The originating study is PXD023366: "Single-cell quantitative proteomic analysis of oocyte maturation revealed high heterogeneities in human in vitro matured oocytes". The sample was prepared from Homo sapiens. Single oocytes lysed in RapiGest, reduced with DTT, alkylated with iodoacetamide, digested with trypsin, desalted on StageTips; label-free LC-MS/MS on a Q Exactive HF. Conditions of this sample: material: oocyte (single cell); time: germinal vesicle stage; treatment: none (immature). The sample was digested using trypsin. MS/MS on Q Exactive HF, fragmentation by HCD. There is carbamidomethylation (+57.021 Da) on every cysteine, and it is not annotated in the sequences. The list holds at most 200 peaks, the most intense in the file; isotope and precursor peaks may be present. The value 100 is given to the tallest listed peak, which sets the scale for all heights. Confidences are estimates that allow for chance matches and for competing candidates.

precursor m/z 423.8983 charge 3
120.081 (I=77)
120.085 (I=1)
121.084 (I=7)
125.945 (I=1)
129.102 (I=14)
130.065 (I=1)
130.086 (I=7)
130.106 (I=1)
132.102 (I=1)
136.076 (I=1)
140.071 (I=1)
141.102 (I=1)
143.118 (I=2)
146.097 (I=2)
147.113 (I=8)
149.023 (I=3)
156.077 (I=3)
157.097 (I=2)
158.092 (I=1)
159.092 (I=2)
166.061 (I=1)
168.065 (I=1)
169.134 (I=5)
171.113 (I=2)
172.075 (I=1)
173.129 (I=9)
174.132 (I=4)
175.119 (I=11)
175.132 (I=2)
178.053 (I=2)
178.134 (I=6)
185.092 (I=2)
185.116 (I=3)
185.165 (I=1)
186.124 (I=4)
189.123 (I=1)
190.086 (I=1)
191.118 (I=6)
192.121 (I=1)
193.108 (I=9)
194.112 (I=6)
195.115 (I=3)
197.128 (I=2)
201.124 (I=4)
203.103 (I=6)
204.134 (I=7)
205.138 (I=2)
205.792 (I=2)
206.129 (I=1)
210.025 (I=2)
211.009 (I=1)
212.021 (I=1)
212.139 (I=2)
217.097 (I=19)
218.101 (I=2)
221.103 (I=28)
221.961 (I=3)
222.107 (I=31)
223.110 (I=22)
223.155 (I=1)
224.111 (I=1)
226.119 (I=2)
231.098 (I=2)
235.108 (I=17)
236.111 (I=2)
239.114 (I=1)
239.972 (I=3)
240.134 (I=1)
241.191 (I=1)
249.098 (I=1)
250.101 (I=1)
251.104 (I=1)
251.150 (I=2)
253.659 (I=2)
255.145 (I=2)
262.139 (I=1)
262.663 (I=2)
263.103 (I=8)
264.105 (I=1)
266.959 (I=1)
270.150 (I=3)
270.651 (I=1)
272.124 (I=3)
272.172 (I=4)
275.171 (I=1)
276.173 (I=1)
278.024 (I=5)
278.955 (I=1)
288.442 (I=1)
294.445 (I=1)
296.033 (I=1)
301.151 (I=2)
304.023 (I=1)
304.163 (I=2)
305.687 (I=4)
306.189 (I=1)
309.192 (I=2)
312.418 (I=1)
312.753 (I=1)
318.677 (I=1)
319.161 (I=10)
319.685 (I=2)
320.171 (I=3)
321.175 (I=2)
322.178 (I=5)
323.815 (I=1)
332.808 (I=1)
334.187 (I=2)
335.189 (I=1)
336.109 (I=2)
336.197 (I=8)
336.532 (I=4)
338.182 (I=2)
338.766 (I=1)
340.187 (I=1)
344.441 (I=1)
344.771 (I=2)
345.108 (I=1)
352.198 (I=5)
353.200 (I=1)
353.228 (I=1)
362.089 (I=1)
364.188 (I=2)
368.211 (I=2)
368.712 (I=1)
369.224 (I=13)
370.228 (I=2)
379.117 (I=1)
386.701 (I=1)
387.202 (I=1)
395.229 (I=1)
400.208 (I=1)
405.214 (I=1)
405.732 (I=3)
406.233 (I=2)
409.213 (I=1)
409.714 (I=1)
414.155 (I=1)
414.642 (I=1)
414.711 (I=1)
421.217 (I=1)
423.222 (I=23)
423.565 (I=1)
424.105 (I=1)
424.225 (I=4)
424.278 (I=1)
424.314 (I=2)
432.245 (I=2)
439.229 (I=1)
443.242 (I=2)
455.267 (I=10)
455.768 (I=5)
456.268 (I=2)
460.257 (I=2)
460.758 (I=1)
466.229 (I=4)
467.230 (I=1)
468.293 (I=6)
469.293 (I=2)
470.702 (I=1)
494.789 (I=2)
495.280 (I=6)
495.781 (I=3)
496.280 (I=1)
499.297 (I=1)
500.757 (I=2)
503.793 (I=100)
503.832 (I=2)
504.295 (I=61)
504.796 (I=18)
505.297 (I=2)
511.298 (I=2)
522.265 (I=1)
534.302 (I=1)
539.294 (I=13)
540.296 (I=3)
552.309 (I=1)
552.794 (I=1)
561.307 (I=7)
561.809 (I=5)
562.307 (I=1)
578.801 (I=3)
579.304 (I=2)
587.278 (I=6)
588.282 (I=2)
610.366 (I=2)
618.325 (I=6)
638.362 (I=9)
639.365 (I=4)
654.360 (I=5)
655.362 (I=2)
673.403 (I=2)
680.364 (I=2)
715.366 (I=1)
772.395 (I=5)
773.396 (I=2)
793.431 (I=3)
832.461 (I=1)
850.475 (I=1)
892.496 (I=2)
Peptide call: LGVDIGKGPEER (fairly confident, 90%) or FDPVRGEVPPR selected as M+1 (doubtful, 5%)
Another sequence also explains some of the peaks.
Modifications: none | Chemical formula: C54H92N16O19 | Bonds covered: 8 of 11 | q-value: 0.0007 | Source protein: ADP/ATP translocase 4 (SLC25A31, Q9H0C2) | Species: Homo sapiens
What each peak is for the first candidate: y1 = 175.119; y5 = 587.278; y7 = 772.395; y11(2+) = 578.801; a2 = 143.118; y11(2+) 13C = 579.304; y8(2+) = 443.242; y9(2+) = 500.757; y7 13C = 773.396; y2 = 304.163; b2 = 171.113; y5 13C = 588.282; y7(2+) 13C = 387.202; y7(2+) = 386.701; y1-NH3 = 158.092